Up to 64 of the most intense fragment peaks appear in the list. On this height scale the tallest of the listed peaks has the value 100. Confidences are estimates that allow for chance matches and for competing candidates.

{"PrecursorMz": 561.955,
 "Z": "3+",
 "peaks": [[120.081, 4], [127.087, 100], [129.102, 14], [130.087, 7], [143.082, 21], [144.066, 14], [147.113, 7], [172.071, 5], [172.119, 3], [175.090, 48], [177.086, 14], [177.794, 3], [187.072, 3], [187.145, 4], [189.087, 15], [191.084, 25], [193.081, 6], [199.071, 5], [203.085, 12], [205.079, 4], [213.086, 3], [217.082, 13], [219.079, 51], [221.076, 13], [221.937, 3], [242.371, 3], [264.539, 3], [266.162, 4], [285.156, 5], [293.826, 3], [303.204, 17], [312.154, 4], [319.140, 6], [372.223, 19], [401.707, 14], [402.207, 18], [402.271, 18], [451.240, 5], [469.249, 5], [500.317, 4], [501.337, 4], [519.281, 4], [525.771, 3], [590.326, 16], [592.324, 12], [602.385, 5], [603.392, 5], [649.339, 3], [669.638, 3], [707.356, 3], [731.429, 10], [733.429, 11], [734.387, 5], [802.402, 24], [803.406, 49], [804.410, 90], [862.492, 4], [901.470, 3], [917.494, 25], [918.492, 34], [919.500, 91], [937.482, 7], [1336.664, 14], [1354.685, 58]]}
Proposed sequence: DTIGNFVDNAHKPGAK (confident)
Modifications: none; Elemental formula: C73H114N22O24; Calculated mass: 1682.8376 Da; Share of listed intensity explained: 19%; Bond coverage: 8 of 15; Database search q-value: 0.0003; Species: Nematostella vectensis; Residues whose order the peaks leave open: D1-T2, F6-V7, D8-H11, P13-A15
Labelled peaks:
| m/z | ion |
|---|---|
| 120.081 | F immonium |
| 129.102 | y(1)-H2O |
| 130.087 | y(1)-NH3 |
| 147.113 | y(1) |
| 189.087 | a(2) |
| 199.071 | b(2)-H2O |
| 217.082 | b(2) |
| 312.154 | b(3)-H2O |
| 372.223 | y(4) |
| 469.249 | y(9)++ |
| 500.317 | y(5) |
| 592.324 | y(11)++ |
| 649.339 | y(12)++ |
| 734.387 | y(14)++ |
| 937.482 | y(9) |
| 1336.664 | y(13)-H2O |
| 1354.685 | y(13) |

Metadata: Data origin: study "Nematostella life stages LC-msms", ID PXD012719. The sample was sourced from Nematostella vectensis. Digestion was done with trypsin. Data were collected on Q Exactive. Fragment peaks have been charge-reduced to 1+ wherever their charge could be determined.